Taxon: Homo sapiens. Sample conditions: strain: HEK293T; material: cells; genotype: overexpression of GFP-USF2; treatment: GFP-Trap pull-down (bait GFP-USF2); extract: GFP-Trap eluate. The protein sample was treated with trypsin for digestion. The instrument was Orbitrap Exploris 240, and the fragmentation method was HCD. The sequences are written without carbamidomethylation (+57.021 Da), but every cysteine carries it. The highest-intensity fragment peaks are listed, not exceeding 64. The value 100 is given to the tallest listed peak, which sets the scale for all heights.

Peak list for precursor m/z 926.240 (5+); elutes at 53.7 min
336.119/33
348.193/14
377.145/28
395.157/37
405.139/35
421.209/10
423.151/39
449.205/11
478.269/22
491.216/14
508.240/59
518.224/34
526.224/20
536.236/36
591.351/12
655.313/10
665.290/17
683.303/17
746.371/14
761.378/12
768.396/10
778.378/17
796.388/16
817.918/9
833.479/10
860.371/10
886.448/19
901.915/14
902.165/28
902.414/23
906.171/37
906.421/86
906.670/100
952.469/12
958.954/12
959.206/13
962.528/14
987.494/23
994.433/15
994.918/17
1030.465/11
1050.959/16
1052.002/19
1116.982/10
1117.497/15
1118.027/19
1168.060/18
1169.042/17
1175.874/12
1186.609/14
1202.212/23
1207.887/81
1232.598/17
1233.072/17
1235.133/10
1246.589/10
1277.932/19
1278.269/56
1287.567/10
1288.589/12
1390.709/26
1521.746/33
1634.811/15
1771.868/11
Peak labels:
1207.887 y31^3
1278.269 y33^3 iso1
423.151 int(SN[+0.9840]GY)
1521.746 y13
336.119 int(N[+0.9840]GY)
377.145 int(DNF)
1390.709 y12
987.494 y17^2
478.269 y4
526.224 int(PGQQD)
886.448 y15^2
1052.002 y18^2
1277.932 y33^3
1168.060 y20^2
665.290 b6-H2O
778.378 b7-H2O
683.303 b6
796.388 b7
1634.811 y14
962.528 y8
348.193 b3
1186.609 y10
761.378 y13^2
591.351 y5
1771.868 y15
449.205 int(N[+0.9840]GYI)
768.396 a7
833.479 y7
655.313 a6
817.918 y14^2
Putative peptide: FLSN[+0.9840]GYIPIPGQQDKDNFQETMEAMHIMGFSHEEILSMLK
Assignment confidence: strong, 90%
Competing matches: none close
Modifications: deamidation on N4
Calculated monoisotopic mass: 4626.1579 Da
Organism: Homo sapiens
Precursor neutral mass: 4626.164 Da
Residues whose order the peaks leave open: F1-S3, N4-Y6, P8-I9, P10-E20, T21-M22, A24-M25, G29-F30, S31-H32, E34-I35, S37-K40